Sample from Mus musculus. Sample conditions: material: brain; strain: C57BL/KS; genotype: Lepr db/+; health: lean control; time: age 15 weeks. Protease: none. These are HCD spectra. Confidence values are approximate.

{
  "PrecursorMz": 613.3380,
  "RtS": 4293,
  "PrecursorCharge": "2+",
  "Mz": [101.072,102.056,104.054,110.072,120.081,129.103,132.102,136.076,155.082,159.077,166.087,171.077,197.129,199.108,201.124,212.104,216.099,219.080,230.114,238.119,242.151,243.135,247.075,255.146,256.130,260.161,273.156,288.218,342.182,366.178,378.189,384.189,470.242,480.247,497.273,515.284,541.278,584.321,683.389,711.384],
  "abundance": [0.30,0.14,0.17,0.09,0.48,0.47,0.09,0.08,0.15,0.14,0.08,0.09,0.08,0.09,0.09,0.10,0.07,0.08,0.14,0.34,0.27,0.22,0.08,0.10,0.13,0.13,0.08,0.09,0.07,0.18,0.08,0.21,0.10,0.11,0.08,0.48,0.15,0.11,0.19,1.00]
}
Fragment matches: 132.10 y1 | 260.16 y2 | 515.28 y5 | 342.18 b3 | 470.24 b5 | 541.28 b6 | 711.38 b8 | 242.15 y2-H2O | 243.14 y2-NH3 | 497.27 y5-H2O | 683.39 a8 | 238.12 PGT-H2O internal | 256.13 PGT internal | 384.19 PGTQ internal | 101.07 immonium Q | 120.08 immonium F
Assignment: PPFGAAAVPGTQL
Conf.: 0.99
Modified residues: none | Elemental formula: C57H88N14O16 | Backbone bonds with an ion: 6 of 12 | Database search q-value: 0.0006 | Source protein: Clathrin coat assembly protein AP180 (Snap91, Q61548) | Residues the ladder does not order: P1-F3, G4-A5, A7-V8, P9-T11